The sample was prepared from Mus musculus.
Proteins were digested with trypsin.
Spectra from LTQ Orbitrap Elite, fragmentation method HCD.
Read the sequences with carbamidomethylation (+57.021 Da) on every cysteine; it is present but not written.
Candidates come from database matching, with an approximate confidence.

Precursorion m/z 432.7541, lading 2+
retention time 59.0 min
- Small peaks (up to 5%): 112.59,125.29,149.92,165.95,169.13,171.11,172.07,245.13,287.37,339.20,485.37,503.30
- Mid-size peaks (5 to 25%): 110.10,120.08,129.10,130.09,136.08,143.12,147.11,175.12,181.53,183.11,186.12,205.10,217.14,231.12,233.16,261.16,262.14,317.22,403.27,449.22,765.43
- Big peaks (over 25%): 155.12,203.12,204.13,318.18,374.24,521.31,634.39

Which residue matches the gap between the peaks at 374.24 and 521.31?
The gap comes to 147.07. The residue that fits is phenylalanine (F), residue mass 147.07.

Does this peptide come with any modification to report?
No, there is none to report.

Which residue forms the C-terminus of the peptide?
That is lysine (K).

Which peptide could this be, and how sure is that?
1. VMLFGLGK (prob. 99%)

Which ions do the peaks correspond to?
Imm-F at 120.08, y(1)-H2O at 129.10, y(1)-NH3 at 130.09, internal GL-CO at 143.12, y(1) at 147.11, internal GL at 171.11, y(2)-H2O at 186.12, a(2) at 203.12, y(2) at 204.13, internal FG at 205.10, internal ML-CO at 217.14, b(2) at 231.12, internal ML at 245.13, y(5)²⁺ at 261.16, y(3) at 317.22, internal LFG at 318.18, y(4) at 374.24, internal MLFG at 449.22, y(5) at 521.31, y(6) at 634.39, y(7) at 765.43